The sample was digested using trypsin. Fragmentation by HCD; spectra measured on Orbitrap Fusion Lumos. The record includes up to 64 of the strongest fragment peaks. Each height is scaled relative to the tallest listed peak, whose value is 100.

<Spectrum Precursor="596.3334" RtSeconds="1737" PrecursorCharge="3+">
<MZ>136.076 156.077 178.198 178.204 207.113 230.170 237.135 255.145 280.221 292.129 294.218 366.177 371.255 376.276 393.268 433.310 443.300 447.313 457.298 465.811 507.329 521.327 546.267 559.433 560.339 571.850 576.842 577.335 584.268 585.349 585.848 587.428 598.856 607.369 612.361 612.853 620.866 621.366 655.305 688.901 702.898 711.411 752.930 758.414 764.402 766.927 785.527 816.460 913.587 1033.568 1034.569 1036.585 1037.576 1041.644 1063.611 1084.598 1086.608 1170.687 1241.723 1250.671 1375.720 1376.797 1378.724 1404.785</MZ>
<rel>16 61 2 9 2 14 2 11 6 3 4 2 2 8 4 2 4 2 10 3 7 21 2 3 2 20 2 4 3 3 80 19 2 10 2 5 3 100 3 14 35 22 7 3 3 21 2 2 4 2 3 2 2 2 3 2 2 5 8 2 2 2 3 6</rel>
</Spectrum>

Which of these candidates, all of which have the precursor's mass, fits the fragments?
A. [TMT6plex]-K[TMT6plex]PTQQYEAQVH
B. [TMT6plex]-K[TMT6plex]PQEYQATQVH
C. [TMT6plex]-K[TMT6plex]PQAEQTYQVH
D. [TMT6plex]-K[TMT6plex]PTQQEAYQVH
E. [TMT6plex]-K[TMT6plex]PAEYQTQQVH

D.

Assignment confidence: firm, 99%
Peak identities: 156.08 y1; 255.15 y2; 546.27 y4; 587.43 b1; 294.22 b1²⁺; 785.53 b3; 393.27 b3²⁺; 913.59 b4; 457.30 b4²⁺; 1041.64 b5; 521.33 b5²⁺; 1170.69 b6; 585.85 b6²⁺; 1241.72 b7; 621.37 b7²⁺; 1404.79 b8; 702.90 b8²⁺; 766.93 b9²⁺; 816.46 b10²⁺; 237.14 y2-H2O; 366.18 y3-NH3; 576.84 b6-H2O²⁺; 577.34 b6-NH3²⁺; 612.36 b7-H2O²⁺; 612.85 b7-NH3²⁺; 758.41 b9-NH3²⁺; 559.43 a1; 1376.80 a8; 292.13 internal YQ; 584.27 internal PTQQE; 655.31 internal PTQQEA; 136.08 Y immonium; 230.17 intact tag